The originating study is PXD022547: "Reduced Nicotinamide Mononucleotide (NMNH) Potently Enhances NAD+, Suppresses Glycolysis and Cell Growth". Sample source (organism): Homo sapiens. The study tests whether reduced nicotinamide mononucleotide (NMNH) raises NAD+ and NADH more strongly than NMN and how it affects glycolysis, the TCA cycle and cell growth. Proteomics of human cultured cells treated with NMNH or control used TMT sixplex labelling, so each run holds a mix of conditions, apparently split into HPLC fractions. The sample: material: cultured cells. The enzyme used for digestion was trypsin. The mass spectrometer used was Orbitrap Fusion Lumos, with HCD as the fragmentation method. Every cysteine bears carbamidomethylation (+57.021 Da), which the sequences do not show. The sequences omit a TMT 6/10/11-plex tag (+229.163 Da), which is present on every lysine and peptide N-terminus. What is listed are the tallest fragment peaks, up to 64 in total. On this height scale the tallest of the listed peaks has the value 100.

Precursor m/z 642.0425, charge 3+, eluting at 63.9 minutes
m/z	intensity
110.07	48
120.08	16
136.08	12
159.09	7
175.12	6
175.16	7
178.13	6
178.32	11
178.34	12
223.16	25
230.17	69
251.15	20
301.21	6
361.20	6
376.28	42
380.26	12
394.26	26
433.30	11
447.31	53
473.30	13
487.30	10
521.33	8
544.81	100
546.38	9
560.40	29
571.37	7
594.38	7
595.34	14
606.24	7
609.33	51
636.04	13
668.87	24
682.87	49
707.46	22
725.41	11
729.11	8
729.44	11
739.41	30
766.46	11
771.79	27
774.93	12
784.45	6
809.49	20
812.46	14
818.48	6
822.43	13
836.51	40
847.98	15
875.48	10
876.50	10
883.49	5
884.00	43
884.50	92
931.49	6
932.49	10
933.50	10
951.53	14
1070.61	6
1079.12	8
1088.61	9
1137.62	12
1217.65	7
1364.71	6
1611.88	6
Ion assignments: 376.28 (y1 +K), 447.31 (y2 +A), 560.40 (y3 +L), 707.46 (y4 +F), 836.51 (y5 +E), 951.53 (y6 +D), 1137.62 (y7 +W), 812.46 (y9^2+ +KE), 301.21 (b1 +A), 394.26 (b3^2+ +KE), 487.30 (b4^2+ +W), 1088.61 (b5 +D), 544.81 (b5^2+), 1217.65 (b6 +E), 609.33 (b6^2+), 1364.71 (b7 +F), 682.87 (b7^2+), 739.41 (b8^2+ +L), 774.93 (b9^2+ +A), 1070.61 (b5-18), 636.04 (precursor-18^3+), 120.08 (imm F), 159.09 (imm W), 230.17 (whole tag)
Proposed sequence: AKEWDEFLAK (very strong)
Molecular formula: C82[13C]12H145N16[15N]3O23; Calculated monoisotopic mass: 1923.1074 Da; Precursor mass error: -0.9 ppm; Explained intensity: 52%; Bond coverage: 8 of 9; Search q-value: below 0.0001; Source protein: Chromatin assembly factor 1 subunit A (CHAF1A, Q13111)